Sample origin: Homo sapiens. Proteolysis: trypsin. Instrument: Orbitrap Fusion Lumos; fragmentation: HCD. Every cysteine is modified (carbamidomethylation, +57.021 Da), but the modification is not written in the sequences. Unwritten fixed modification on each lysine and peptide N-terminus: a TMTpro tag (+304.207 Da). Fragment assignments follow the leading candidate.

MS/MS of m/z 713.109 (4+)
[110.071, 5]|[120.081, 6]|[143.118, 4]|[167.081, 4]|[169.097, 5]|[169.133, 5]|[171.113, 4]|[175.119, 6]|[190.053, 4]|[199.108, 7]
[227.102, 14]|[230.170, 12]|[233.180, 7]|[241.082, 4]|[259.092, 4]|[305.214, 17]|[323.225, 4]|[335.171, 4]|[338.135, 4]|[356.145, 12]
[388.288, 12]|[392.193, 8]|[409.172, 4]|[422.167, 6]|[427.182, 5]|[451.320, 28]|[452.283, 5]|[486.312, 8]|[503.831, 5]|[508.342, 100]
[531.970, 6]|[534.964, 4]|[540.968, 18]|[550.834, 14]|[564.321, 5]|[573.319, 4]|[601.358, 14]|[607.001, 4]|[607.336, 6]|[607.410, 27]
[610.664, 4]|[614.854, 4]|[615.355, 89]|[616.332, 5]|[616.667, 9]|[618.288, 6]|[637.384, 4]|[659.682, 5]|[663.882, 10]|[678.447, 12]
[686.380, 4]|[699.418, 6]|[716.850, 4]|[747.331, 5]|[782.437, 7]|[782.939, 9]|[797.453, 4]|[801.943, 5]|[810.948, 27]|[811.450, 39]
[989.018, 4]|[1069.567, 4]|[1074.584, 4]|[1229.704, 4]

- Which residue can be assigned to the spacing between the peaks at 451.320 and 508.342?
  Spacing 57.022 -> glycine (G), residue mass 57.021.

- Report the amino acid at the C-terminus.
  Lysine (K).

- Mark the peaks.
  - 451.32: y1 +K
- 508.34: y2 +G
- 607.41: y3 +V
- 678.45: y4 +A
- 452.28: b1 +F
- 486.31: b3++ +SK
- 550.83: b4++ +E
- 1229.70: b5 +E
- 615.36: b5++
- 663.88: b6++ +P
- 143.12: internal AV-CO
- 171.11: internal AV
- 199.11: internal EP-CO
- 227.10: internal EP
- 241.08: internal EE-H2O
- 259.09: internal EE
- 338.14: internal EEP-H2O
- 356.15: internal EEP
- 427.18: internal PEEA
- 120.08: immonium F
- 305.21: cleaved tag

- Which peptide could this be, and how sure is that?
  1. FSKEEPVS[Phospho]S[Phospho]GPEEAVGK	0.99

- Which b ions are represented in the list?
  b1, b3, b4, b5 and b6.